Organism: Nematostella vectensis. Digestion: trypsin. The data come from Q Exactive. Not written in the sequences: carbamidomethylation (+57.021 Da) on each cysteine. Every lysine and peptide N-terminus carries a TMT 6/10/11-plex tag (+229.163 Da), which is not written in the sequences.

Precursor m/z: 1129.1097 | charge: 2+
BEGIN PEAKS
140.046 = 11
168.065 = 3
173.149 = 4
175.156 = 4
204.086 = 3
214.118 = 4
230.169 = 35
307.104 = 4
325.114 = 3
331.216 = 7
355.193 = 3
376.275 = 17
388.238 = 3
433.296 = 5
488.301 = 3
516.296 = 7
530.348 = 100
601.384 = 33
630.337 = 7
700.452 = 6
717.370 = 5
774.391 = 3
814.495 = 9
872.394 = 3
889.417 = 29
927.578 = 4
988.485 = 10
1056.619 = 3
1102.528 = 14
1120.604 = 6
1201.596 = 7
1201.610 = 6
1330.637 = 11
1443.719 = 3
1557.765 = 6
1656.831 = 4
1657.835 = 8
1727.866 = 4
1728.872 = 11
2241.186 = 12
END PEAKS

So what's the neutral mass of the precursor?
It is 2256.205 Da, since (m/z − 1.00728) × 2 gives that value.

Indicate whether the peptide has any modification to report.
Nope.

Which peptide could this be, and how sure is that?
#1 TGQNSGDVNVEINVAPGK (confident)

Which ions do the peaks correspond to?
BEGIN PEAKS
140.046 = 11 n/a
168.065 = 3 n/a
173.149 = 4 n/a
175.156 = 4 n/a
204.086 = 3 n/a
214.118 = 4 int VN
230.169 = 35 whole tag
307.104 = 4 n/a
325.114 = 3 n/a
331.216 = 7 b1
355.193 = 3 n/a
376.275 = 17 y1
388.238 = 3 b2
433.296 = 5 y2
488.301 = 3 a3
516.296 = 7 b3
530.348 = 100 y3
601.384 = 33 y4
630.337 = 7 b4
700.452 = 6 y5
717.370 = 5 b5
774.391 = 3 b6
814.495 = 9 y6
872.394 = 3 b7-NH3
889.417 = 29 b7
927.578 = 4 y7
988.485 = 10 b8
1056.619 = 3 y8
1102.528 = 14 b9
1120.604 = 6 p-NH3(2+)
1201.596 = 7 b10
1201.610 = 6 n/a
1330.637 = 11 b11
1443.719 = 3 b12
1557.765 = 6 b13
1656.831 = 4 b14
1657.835 = 8 n/a
1727.866 = 4 b15
1728.872 = 11 n/a
2241.186 = 12 n/a
END PEAKS

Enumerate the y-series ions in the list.
y1, y2, y3, y4, y5, y6, y7 and y8.